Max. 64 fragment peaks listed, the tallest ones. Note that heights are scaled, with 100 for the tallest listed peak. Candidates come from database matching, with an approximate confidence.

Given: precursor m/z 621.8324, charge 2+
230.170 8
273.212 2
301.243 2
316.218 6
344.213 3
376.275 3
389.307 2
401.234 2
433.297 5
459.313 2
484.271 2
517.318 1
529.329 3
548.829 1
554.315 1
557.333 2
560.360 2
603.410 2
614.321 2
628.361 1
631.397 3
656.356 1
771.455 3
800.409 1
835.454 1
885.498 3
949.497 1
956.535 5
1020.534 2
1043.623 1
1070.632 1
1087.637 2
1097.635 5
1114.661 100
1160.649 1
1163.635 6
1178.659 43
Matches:
  (+229.16)-NGM(+15.99)ATM(+15.99)K(+229.16) (prob. 90%)
Mods: a TMT 6/10/11-plex tag on the N-terminus, oxidation on M3, oxidation on M6 and a TMT 6/10/11-plex tag on K7
Error: -0.9 ppm
Explained intensity: 14%
Bond coverage: 3 of 6
Measured neutral mass: 1241.650 Da
Stretches of unproven order: M3-M6
Identified fragments: 230.170: intact tag | 316.218: a1+ | 344.213: b1+ | 376.275: y1+ | 401.234: b2+ | 459.313: y2-CH4SO+ | 484.271: b3-CH4SO+ | 560.360: y3-CH4SO+ | 631.397: y4-CH4SO+ | 656.356: b5-CH4SO+ | 835.454: y6-CH4SO+

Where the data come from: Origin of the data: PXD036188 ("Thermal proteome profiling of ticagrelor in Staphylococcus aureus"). Biological source: Staphylococcus aureus. Recorded for this sample: tmt mix: ticagrelor doses and temperatures (2D thermal proteome profiling). Protease for the digest: trypsin. Measurements were performed with Q Exactive as the instrument.